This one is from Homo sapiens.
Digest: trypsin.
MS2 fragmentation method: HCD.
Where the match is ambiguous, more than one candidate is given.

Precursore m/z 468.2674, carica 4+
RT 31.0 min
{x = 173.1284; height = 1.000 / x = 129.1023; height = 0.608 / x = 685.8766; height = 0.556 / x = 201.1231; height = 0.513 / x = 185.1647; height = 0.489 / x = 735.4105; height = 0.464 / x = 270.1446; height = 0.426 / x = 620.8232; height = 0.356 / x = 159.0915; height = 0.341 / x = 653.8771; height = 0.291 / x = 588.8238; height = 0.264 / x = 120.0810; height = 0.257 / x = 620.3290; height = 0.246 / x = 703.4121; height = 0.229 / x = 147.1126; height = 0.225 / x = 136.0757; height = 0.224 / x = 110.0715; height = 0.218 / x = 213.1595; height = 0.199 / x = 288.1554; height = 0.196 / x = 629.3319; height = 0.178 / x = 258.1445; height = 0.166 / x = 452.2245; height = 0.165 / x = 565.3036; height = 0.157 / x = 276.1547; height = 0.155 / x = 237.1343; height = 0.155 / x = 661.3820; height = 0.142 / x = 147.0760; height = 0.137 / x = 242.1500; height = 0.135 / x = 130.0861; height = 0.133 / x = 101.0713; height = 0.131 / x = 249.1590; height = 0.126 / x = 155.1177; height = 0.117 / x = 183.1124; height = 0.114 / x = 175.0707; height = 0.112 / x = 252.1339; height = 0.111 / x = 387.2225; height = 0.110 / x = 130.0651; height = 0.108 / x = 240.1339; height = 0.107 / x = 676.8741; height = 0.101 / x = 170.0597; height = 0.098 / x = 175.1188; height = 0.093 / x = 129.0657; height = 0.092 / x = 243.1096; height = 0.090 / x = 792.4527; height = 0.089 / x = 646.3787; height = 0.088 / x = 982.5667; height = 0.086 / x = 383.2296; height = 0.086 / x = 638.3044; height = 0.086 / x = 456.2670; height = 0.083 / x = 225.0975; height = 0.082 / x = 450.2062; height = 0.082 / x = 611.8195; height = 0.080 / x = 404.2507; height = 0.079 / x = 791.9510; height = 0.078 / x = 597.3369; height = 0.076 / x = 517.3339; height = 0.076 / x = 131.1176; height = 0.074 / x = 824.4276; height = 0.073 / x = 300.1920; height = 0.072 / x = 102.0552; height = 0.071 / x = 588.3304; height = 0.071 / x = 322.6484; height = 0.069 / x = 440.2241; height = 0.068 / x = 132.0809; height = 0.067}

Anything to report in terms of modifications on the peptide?
Yes. Modification list: oxidation on M8.

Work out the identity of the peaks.
101.0713 [Imm-Q], 102.0552 [Imm-E], 110.0715 [Imm-H], 129.1023 [y1-H2O+], 130.0861 [y1-NH3+], 147.0760 [SS-CO internal], 147.1126 [y1+], 173.1284 [a2+], 175.0707 [SS internal], 183.1124 [b2-H2O+], 185.1647 [LV-CO internal], 201.1231 [b2+], 213.1595 [LV internal], 242.1500 [IQ internal], 258.1445 [y2-H2O+], 270.1446 [b3-H2O+], 276.1547 [y2+], 288.1554 [b3+], 300.1920 [SLV internal], 383.2296 [b4-H2O+], 387.2225 [y3-NH3+], 404.2507 [y3+], 456.2670 [y7++], 517.3339 [y4+], 565.3036 [y9++], 597.3369 [y10-CH4SO++], 620.3290 [y10-H2O++], 620.8232 [y10-NH3++], 629.3319 [y10++], 646.3787 [y5+], 653.8771 [y11-CH4SO++], 676.8741 [y11-H2O++], 685.8766 [y11++], 703.4121 [y12-CH4SO++], 735.4105 [y12++], 791.9510 [y13++], 792.4527 [y13++ M+1], 982.5667 [y8+]

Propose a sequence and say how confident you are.
LSSLVIQM[+15.9949]AHKEIKEK - 99%

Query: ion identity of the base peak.
The annotation at m/z 173.1284 is a2+, which stands for the first 2 residues (LS), charge 1+, minus CO.

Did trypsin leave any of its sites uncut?
n = 2; after K11 and K14.